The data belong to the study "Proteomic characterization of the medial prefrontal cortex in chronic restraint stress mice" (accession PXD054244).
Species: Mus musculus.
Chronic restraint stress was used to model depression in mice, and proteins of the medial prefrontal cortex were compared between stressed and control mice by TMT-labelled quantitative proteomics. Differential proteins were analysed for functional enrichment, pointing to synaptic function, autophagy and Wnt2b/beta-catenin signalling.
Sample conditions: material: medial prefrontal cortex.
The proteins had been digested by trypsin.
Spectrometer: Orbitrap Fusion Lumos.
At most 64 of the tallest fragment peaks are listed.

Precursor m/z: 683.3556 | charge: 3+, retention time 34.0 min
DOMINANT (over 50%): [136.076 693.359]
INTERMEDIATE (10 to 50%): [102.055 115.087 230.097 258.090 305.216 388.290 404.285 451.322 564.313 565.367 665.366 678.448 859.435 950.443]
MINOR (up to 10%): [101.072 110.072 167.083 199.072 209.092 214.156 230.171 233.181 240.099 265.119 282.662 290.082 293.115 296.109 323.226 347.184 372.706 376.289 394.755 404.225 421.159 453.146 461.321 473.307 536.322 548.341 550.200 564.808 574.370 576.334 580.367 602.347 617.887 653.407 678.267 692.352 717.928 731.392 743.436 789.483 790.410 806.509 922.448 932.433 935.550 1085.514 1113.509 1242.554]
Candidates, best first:
- [+304.2071]-VC[+57.0215]EPC[+57.0215]YEQLNK[+304.2071]: high, 99%
Elemental formula: C76[13C]14H144N18[15N]4O27S2; Mass error: +4.2 ppm; Intensity explained: 76%; Bonds covered: 10 of 10; Protein's organism: Mus musculus; Precursor neutral mass: 2047.045 Da
Fragment assignments: {"693.36": "b3", "136.08": "immonium Y", "565.37": "y2", "950.44": "b5", "404.29": "b1", "564.31": "b2", "451.32": "y1", "678.45": "y3", "665.37": "a3", "305.22": "tag ion", "258.09": "internal-PC[+57.0215]", "230.10": "internal-PC[+57.0215]-CO", "102.06": "immonium E", "922.45": "a5", "101.07": "immonium Q", "548.34": "y2-NH3", "806.51": "y4", "293.12": "internal-YE", "789.48": "y4-NH3", "265.12": "internal-YE-CO", "376.29": "a1", "421.16": "internal-PC[+57.0215]Y", "1085.51": "a6", "550.20": "internal-EPC[+57.0215]Y", "1242.55": "b7", "536.32": "a2", "1113.51": "b6", "790.41": "b4", "290.08": "internal-C[+57.0215]E", "935.55": "y5", "453.15": "internal-C[+57.0215]YE", "932.43": "b5-H2O"}